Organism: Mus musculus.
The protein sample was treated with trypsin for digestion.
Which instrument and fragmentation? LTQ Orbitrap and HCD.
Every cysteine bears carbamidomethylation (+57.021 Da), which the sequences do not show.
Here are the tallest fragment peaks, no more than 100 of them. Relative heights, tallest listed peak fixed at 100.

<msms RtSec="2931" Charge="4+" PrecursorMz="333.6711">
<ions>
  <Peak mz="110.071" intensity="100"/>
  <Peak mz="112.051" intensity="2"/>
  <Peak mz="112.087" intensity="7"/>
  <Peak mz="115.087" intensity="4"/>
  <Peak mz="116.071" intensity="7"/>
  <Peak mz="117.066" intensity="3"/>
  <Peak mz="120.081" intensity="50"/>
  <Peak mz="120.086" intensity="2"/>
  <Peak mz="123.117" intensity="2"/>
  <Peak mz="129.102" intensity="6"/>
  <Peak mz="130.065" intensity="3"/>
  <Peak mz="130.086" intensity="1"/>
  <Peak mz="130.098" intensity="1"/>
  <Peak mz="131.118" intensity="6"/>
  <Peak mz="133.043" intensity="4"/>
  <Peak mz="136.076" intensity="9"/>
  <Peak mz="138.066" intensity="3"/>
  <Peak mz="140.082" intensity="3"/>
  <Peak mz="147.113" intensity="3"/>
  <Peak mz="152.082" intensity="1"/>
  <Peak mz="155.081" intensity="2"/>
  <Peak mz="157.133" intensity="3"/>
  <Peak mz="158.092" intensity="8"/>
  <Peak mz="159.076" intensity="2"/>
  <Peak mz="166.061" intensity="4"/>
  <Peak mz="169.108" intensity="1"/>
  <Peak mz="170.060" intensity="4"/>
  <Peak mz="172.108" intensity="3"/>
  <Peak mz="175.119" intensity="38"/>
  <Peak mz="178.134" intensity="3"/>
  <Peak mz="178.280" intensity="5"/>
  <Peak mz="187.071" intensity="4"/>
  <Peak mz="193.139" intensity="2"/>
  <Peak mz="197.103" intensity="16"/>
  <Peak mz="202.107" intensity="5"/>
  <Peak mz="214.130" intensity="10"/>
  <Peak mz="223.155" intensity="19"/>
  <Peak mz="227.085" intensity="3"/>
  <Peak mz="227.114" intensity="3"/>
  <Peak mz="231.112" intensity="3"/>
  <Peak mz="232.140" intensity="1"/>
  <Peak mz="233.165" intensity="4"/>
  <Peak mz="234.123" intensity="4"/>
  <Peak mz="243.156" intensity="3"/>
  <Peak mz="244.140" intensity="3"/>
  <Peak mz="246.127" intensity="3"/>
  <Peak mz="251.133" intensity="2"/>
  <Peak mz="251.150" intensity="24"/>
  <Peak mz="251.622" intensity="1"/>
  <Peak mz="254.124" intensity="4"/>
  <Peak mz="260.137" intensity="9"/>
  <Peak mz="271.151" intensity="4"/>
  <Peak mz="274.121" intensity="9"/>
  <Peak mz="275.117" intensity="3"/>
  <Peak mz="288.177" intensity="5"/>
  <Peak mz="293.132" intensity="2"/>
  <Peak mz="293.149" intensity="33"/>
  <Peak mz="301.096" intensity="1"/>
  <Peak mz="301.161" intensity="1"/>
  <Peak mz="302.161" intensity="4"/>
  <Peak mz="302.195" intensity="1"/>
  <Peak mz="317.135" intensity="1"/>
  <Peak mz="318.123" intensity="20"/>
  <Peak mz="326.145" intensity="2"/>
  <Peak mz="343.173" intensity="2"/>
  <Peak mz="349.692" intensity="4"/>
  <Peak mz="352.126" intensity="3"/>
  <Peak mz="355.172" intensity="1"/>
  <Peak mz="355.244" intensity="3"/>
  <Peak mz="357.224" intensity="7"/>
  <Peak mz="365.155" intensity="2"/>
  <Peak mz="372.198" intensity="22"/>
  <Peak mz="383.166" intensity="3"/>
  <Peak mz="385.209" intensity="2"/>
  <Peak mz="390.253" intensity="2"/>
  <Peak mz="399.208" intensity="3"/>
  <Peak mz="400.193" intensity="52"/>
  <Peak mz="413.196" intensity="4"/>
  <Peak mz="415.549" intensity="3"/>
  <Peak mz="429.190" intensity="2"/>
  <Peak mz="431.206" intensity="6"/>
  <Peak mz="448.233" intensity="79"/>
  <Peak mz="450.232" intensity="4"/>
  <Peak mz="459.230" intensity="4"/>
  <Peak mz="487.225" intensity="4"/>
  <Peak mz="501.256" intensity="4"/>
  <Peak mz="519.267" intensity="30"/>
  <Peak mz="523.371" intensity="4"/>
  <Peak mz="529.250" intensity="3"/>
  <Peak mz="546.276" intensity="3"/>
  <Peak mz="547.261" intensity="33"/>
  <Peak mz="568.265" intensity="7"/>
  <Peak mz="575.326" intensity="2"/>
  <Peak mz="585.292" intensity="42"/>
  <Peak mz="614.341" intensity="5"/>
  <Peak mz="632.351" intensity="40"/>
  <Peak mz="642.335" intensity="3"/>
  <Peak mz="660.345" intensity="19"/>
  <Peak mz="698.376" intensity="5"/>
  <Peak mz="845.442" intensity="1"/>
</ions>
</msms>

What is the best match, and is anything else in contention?
* SGRGEFLHLCR, 99%

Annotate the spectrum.
175.119 y1, 448.233 y3, 585.292 y4, 293.149 y4(2+), 698.376 y5, 349.692 y5(2+), 845.442 y6, 415.549 y10(3+), 301.161 b3, 487.225 b5, 158.092 y1-NH3, 318.123 y2-NH3, 431.206 y3-NH3, 568.265 y4-NH3, 117.066 a2, 459.230 a5, 159.076 internal GE-CO, 187.071 internal GE, 214.130 internal GR, 223.155 internal LH-CO, 246.127 internal LC-CO, 251.150 internal LH, 271.151 internal GRG, 274.121 internal LC, 343.173 internal RGE, 400.193 internal GRGE, 110.071 imm H, 112.087 imm R-NH3, 120.081 imm F, 133.043 imm C(cam)